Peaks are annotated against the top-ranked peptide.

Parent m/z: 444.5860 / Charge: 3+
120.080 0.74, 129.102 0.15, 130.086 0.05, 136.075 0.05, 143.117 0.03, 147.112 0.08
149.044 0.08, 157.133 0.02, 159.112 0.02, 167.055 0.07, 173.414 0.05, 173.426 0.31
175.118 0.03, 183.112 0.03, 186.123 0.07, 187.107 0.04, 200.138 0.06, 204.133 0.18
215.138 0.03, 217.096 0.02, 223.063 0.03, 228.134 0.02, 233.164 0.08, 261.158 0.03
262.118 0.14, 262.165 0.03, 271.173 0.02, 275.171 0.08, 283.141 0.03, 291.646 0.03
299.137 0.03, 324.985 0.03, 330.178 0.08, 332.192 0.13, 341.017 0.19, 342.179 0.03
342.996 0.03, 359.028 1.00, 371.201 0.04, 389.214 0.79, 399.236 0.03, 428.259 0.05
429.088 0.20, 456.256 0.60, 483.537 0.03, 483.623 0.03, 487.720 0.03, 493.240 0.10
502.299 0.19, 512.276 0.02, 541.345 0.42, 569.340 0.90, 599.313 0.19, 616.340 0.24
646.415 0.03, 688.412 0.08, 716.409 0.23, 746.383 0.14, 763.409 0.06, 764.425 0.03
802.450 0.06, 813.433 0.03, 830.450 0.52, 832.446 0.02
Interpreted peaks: 147.112 -> y1 +K, 204.133 -> y2 +G, 275.171 -> y3 +A, 332.192 -> y4 +G, 389.214 -> y5 +G, 502.299 -> y6 +I, 616.340 -> y7 +N, 763.409 -> y8 +F, 399.236 -> b3 +REI, 456.256 -> b4 +G, 569.340 -> b5 +I, 716.409 -> b6 +F, 830.450 -> b7 +N, 129.102 -> y1-H2O, 130.086 -> y1-NH3, 186.123 -> y2-H2O, 187.107 -> y2-NH3, 599.313 -> y7-NH3, 746.383 -> y8-NH3, 428.259 -> a4, 541.345 -> a5, 688.412 -> a6, 200.138 -> int. NI-CO, 228.134 -> int. NI, 233.164 -> int. IF-CO, 261.158 -> int. IF, 262.118 -> int. FN, 342.179 -> int. NIGG, 120.080 -> Imm-F
Likeliest peptide: REIGIFNIGGAGK (confidence 99%)
Modified residues: none | Elemental formula: C59H98N18O17 | Mass error: +0.3 ppm | Explained intensity: 69% | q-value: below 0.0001 | Taxon: Enterocloster hominis | Residues the ladder does not order: R1-I3

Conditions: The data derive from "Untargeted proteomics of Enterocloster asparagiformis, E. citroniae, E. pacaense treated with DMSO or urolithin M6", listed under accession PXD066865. The sample: material: cell lysate; treatment: vehicle (DMSO); time: 4 h. Enzyme: trypsin. Instrument: Orbitrap Fusion.